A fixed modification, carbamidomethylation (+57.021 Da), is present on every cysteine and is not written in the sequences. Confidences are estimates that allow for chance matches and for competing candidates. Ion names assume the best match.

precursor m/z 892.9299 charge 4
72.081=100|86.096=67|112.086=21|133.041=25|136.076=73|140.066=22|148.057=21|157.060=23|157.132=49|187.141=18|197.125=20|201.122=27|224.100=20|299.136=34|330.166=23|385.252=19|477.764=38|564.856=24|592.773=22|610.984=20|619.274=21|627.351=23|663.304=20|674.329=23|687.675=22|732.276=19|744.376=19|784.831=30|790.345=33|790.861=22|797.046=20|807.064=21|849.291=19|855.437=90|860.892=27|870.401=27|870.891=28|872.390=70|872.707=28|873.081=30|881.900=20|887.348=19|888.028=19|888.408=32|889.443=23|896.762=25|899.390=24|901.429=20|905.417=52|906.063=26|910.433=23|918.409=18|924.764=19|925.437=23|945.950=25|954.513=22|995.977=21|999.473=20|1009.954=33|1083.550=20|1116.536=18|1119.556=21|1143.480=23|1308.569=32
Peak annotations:
ion	m/z
y(3) +LPR	385.252
y(6) +GAN	627.351
y(10)	855.437
y(11) +V	954.513
y(11)^2	477.764
y(12) +E	1083.550
y(19)^2	860.892
y(20)^2 +V	910.433
y(21)^2 +A	945.950
b(14)^2	790.345
b(22)^2	1143.480
y(20)-H2O^2	901.429
a(2)	299.136
parent-H2O^4	888.408
internal TVE	330.166
immonium V	72.081
immonium L/I	86.096
immonium R-NH3	112.086
immonium C(cam)	133.041
immonium Y	136.076
Candidates:
#1 YYCSPHQTLGMLGAVAVGGDVATVEVGGGGGANLPR with a potassium ion in place of a proton (+37.956 Da) (unlocalised) (tentative)

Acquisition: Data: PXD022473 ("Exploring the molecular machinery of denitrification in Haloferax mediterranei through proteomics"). Sample organism: Haloferax mediterranei ATCC 33500. Sample conditions: strain: R-4 (ATCC 33500); material: membrane fraction (detergent micelles); genotype: wild type; treatment: anaerobic with 50 mM nitrate (denitrifying); time: 6 days anaerobic incubation; medium: 20% salt water with 0.5% yeast extract; extract: Triton X-100 solubilised membrane proteins; method: reversed-phase peptide LC, positive ESI QTOF, Auto MS/MS. The enzyme used for digestion was trypsin. Note that fragmentation was by CID.